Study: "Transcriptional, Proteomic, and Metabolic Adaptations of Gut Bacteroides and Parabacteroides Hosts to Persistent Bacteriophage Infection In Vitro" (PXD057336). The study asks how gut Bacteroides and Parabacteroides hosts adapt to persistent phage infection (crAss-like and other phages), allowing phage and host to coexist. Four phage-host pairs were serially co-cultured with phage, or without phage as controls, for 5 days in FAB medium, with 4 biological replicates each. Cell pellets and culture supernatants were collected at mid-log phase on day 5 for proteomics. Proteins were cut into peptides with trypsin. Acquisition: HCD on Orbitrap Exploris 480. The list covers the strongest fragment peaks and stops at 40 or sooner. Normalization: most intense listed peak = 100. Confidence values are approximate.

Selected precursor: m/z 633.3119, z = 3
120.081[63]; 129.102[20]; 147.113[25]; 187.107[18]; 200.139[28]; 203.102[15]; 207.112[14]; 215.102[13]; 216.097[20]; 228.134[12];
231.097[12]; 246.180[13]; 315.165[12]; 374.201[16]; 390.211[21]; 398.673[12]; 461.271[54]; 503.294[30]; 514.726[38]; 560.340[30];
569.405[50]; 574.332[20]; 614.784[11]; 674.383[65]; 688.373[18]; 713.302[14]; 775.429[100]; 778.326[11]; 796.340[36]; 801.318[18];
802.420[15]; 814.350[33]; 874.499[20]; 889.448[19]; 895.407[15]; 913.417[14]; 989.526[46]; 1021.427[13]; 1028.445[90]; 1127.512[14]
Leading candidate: TESKDTISFSNNAIQSR
Confidence: strong, 90%
Molecular formula: C78H128N24O31
Precursor error: -2.0 ppm
Cleavages seen: 7 of 16
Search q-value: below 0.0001
Protein match: XRE family transcriptional regulator (DWX27_16470, A0A3E4L2K6)
Protein's organism: Bacteroides intestinalis
Stretches of unproven order: T1-E2, S3-F9, Q15-R17
Peak identities:
m/z 390.211: y3
m/z 503.294: y4
m/z 574.332: y5
m/z 688.373: y6
m/z 802.420: y7
m/z 889.448: y8
m/z 231.097: b2
m/z 215.102: b4-NH3++
m/z 203.102: a2
m/z 120.081: imm F